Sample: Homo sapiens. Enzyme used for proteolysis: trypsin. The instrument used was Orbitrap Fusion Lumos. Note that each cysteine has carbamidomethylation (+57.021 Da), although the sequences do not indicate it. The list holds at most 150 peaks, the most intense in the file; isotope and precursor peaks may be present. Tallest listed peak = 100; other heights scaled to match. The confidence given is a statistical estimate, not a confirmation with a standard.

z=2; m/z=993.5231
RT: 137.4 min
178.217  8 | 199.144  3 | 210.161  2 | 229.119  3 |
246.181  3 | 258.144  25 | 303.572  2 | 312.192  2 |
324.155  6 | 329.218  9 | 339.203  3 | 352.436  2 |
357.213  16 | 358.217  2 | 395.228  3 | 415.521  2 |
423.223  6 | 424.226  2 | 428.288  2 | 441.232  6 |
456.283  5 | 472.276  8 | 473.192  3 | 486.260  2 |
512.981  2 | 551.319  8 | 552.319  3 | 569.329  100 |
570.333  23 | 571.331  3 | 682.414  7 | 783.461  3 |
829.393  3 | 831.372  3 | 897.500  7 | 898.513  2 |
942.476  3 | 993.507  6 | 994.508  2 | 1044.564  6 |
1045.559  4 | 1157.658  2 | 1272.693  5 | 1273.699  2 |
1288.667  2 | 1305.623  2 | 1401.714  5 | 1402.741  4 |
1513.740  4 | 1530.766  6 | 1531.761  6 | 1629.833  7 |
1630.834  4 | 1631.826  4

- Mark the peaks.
  246.181 y2 +VK; 472.276 y4 +PE; 569.329 y5 +P; 682.414 y6 +L; 783.461 y7 +T; 897.500 y8 +N; 1044.564 y9 +F; 1157.658 y10 +L; 1272.693 y11 +D; 1401.714 y12 +E; 1530.766 y13 +E; 1629.833 y14 +V; 258.144 b3 +SGL; 357.213 b4 +V; 456.283 b5 +V; 829.393 b8 +EED; 942.476 b9 +L; 551.319 y5-H2O; 1513.740 y13-NH3; 339.203 b4-H2O; 329.218 a4; 428.288 a5; 199.144 int VV; 229.119 int VE; 312.192 int TLP; 324.155 int PPE; 423.223 int PPEV; 358.217 b4 iso1; 424.226 int PPEV iso1; 552.319 y5-H2O iso1; 570.333 y5 iso1; 571.331 y5 iso2; 1045.559 y9 iso1; 1273.699 y11 iso1; 1531.761 y13 iso1; 1630.834 y14 iso1; 1631.826 y14 iso2

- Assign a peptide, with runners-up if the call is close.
  SGLVVEEDLFNTLPPEVK
Probability correct: 99%
Not ruled out: none in contention